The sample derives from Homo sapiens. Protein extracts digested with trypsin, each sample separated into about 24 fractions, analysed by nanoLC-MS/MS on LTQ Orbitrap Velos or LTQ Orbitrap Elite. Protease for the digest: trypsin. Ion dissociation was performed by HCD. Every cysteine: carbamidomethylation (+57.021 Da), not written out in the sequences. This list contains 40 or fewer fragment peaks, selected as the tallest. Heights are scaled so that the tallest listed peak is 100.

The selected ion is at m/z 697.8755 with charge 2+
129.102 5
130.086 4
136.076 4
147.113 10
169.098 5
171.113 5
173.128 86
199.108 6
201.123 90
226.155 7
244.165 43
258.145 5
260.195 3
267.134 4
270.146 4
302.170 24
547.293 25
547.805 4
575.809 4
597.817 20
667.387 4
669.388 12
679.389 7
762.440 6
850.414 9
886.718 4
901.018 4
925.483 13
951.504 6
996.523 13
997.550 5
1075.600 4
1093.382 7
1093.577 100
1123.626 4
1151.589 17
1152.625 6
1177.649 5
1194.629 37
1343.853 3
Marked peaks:
y1	147.11
y2	244.17
y7	925.48
y8	996.52
y9	1093.58
y9++	547.29
y10	1194.63
y10++	597.82
b2	201.12
b3	302.17
b10	1151.59
y1-H2O	129.10
y1-NH3	130.09
y2-H2O	226.16
a2	173.13
internal PA	169.10
internal TP-CO	171.11
internal TP	199.11
internal TPA	270.15
Y immonium	136.08
Best match: TVTPAYNRFTPK, 99%
Elemental formula: C64H99N17O18
Precursor error: +0.8 ppm
Explained intensity: 83%
Backbone bonds with an ion: 6 of 11
Protein match: Tight junction protein 1 (TJP1, Q07157)
Protein's organism: Homo sapiens
Precursor neutral mass: 1393.736 Da